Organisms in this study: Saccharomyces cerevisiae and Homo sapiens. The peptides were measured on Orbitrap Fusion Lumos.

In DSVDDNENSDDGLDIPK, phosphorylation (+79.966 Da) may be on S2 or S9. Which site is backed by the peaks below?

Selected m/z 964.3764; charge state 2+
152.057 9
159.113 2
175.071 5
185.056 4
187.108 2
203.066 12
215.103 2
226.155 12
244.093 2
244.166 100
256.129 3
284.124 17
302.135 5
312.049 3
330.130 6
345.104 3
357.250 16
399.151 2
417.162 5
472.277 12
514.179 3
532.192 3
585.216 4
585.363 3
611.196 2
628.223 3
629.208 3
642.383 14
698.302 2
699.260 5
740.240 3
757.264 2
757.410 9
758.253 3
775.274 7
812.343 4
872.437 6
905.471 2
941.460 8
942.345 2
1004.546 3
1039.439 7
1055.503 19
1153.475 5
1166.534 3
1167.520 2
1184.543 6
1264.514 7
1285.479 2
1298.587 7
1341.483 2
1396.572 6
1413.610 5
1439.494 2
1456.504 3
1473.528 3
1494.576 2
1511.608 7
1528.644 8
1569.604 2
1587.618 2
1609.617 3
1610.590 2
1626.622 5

The modification lies on S9, hence DSVDDNENS(ph)DDGLDIPK. There is a fit between b_2 at 203.066, b_7 at 775.274 and y_9 at 1039.439 and S9, and none between b_2 at 203.066, b_7 at 775.274 and y_9 at 1039.439 and S2.

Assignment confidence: 0.99
Annotated peaks:
int SV-28	159.113
a_2	175.071
b_2-18	185.056
int SV	187.108
b_2	203.066
int VD	215.103
y_2-18	226.155
int NE	244.093
y_2	244.166
b_3-18	284.124
b_3	302.135
int VDD	330.130
int DDN	345.104
y_3	357.250
b_4-18	399.151
b_4	417.162
y_4	472.277
b_5-18	514.179
b_5	532.192
y_5	585.363
b_6-18	628.223
b_6-17	629.208
y_6	642.383
b_7-18	757.264
y_7	757.410
b_7-17	758.253
b_7	775.274
y_8	872.437
y_9-98	941.460
y_9	1039.439
y_10-98	1055.503
y_10	1153.475
y_11-98	1184.543
y_11-18	1264.514
y_12-98	1298.587
y_12	1396.572
y_13-98	1413.610
b_14-98	1473.528
y_13-17	1494.576
y_14-98	1528.644
y_14	1626.622